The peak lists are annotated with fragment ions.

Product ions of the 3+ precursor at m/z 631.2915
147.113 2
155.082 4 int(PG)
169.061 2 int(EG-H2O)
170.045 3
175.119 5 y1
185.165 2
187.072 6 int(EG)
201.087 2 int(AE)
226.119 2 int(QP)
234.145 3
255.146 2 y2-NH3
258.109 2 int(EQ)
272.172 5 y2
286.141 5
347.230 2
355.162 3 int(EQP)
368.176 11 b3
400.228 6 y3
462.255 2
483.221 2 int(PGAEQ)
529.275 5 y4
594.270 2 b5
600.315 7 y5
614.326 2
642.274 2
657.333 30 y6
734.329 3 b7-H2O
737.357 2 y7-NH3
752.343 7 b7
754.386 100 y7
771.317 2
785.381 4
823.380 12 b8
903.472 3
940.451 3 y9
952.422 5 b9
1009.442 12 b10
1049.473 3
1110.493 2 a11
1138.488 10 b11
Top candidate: MVHPESAAEGEPGAEQPR
Match probability: 99%
Modifications: none
Elemental formula: C78H122N24O29S
Monoisotopic mass: 1890.8530 Da
Share of listed intensity explained: 88%
Bond coverage: 13 of 17
Protein: Coenzyme F420 biosynthesis-associated protein (SRIMR7_17320, A0ABY3Z0T5)
Organism: Streptomyces rimosus
Residues whose order the peaks leave open: M1-H3, P4-E5, S6-A7

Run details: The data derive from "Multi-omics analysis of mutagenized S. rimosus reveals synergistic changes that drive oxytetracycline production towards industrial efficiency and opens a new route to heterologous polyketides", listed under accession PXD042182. The sample analysed here came from Streptomyces rimosus subsp. rimosus. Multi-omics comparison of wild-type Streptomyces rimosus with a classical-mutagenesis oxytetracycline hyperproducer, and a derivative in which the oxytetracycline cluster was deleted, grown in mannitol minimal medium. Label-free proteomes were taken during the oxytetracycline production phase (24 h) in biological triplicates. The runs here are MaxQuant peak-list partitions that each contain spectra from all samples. Proteolysis: trypsin. Acquired on Q Exactive HF. The peak lists were processed by MaxQuant, which moves fragments of known charge to their 1+ m/z.